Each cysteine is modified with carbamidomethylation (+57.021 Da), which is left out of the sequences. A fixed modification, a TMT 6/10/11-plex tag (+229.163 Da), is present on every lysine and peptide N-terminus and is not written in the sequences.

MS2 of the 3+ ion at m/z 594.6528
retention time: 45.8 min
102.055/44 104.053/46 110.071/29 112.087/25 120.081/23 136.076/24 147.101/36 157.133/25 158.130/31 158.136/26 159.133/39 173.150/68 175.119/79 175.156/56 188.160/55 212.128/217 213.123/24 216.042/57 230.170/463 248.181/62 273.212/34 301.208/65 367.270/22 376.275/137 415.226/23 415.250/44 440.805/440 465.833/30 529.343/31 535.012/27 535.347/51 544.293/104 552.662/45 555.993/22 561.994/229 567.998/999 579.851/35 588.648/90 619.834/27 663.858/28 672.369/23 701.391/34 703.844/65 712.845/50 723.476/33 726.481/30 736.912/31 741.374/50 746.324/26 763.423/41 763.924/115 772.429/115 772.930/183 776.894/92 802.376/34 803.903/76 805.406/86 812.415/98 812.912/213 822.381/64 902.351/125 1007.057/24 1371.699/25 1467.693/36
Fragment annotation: 230.170 [tag ion], 440.805 [y3²⁺], 561.994 [precursor-H3PO4³⁺], 376.275 [y1], 902.351 [b5], 544.293 [b3], 588.648 [precursor-H2O³⁺], 301.208 [b1], 703.844 [b7²⁺], 216.042 [imm Y(ph)], 741.374 [y7²⁺], 415.250 [b2], 102.055 [imm E], 273.212 [a1], 619.834 [y5²⁺], 136.076 [imm Y], 120.081 [imm F], 367.270 [y2²⁺]
Hits:
1) ANEY[Phospho]DFKK (0.99)
Mass error: -0.2 ppm | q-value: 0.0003 | From protein: Nuclear pore complex protein Nup133 (NUP133, Q8WUM0) | Protein's organism: Homo sapiens

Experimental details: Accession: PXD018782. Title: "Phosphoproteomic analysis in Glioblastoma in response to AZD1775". Biological source: Homo sapiens. Experimental condition: strain: patient-derived xenograft line GBM84; material: glioblastoma xenograft tumour tissue; health: glioblastoma; method: TMT6plex labelling. Protein cleavage by trypsin. Fragmentation type: HCD.